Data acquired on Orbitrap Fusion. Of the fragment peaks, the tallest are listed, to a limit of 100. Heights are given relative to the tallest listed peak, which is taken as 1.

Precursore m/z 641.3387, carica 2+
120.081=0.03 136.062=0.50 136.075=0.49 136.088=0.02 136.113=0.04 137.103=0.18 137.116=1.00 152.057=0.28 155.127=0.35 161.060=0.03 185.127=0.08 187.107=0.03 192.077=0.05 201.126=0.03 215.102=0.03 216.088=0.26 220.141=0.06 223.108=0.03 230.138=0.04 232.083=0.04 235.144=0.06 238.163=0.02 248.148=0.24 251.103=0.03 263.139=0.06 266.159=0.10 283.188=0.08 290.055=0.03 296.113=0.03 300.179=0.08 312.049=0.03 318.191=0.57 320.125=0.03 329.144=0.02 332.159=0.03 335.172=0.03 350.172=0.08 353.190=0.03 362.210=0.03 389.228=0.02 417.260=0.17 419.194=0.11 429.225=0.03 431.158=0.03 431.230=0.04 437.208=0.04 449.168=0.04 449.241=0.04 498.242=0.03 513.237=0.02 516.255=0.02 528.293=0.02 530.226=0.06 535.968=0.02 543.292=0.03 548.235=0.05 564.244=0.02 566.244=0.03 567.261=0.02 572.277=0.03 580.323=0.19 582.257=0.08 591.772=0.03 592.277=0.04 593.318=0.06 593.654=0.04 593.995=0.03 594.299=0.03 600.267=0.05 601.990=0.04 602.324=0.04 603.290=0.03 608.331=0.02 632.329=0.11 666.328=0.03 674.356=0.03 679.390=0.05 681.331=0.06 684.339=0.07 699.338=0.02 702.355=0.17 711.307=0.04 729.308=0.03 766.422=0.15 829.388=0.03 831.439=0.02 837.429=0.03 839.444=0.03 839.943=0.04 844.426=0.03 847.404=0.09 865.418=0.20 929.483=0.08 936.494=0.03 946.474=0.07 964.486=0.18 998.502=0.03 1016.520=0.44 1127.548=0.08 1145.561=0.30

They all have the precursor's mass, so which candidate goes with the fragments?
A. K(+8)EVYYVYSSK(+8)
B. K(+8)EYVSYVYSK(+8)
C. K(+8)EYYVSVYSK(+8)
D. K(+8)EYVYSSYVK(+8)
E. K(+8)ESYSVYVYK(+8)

Final answer: E, K(+8)ESYSVYVYK(+8).

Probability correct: 99%
Assigned peaks:
155.127 y1
318.191 y2
417.260 y3
580.323 y4
679.390 y5
766.422 y6
929.483 y7
1016.520 y8
1145.561 y9
266.159 b2
353.190 b3
516.255 b4
603.290 b5
702.355 b6
865.418 b7
964.486 b8
1127.548 b9
137.116 y1-H2O
300.179 y2-H2O
998.502 y8-H2O
248.148 b2-H2O
498.242 b4-H2O
684.339 b6-H2O
847.404 b7-H2O
946.474 b8-H2O
238.163 a2
674.356 a6
837.429 a7
936.494 a8
632.329 parent-H2O^2
187.107 internal-SV
223.108 internal-SY-CO
235.144 internal-VY-CO
251.103 internal-SY
263.139 internal-VY
332.159 internal-YSV-H2O
350.172 internal-YSV
362.210 internal-VYV
437.208 internal-SYSV
449.241 internal-SVYV
513.237 internal-YSVY
136.075 imm(Y)